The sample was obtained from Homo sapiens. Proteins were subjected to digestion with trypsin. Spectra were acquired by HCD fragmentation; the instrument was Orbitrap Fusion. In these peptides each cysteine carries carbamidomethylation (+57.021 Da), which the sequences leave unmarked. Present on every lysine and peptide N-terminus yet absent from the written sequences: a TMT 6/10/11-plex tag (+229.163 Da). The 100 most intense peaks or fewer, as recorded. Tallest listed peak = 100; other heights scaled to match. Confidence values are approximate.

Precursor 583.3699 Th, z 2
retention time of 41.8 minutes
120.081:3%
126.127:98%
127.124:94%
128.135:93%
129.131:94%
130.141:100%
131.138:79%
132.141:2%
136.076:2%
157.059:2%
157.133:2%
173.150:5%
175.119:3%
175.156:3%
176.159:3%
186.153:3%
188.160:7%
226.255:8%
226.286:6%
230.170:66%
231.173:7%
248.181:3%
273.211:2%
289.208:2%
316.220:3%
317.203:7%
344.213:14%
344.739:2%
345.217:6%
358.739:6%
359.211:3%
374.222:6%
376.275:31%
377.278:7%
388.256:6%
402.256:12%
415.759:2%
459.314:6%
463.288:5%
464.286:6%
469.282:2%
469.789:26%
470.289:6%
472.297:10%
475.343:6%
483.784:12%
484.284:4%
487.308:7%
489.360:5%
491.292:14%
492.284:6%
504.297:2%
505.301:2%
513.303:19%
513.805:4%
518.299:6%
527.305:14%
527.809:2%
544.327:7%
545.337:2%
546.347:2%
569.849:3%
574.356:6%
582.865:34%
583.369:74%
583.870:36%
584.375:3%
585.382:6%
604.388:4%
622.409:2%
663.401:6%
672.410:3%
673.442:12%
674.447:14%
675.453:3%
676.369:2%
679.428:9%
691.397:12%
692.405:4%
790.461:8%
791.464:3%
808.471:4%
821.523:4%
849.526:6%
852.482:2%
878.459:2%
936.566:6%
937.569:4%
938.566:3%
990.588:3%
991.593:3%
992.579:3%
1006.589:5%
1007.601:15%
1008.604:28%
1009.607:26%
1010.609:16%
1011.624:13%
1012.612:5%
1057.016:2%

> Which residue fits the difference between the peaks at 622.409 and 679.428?
A gap of 57.019 fits glycine (G), residue mass 57.021.

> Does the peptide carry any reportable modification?
The answer is no.

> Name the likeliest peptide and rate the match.
- SGLGFVK (prob. 99%)

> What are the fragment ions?
376.275 → y1
475.343 → y2
622.409 → y3
679.428 → y4
849.526 → y6
317.203 → b1
374.222 → b2
487.308 → b3
544.327 → b4
691.397 → b5
790.461 → b6
388.256 → y5-NH3 2+
289.208 → a1
459.314 → a3
663.401 → a5
574.356 → precursor-H2O 2+
583.369 → precursor 2+
120.081 → imm F
230.170 → whole tag
126.127 → reporter
127.124 → reporter
128.135 → reporter
129.131 → reporter
130.141 → reporter
131.138 → reporter
132.141 → reporter isotope
231.173 → whole tag isotope
377.278 → y1 isotope
583.870 → precursor 2+ isotope
584.375 → precursor 2+ 2nd isotope
692.405 → b5 isotope
791.464 → b6 isotope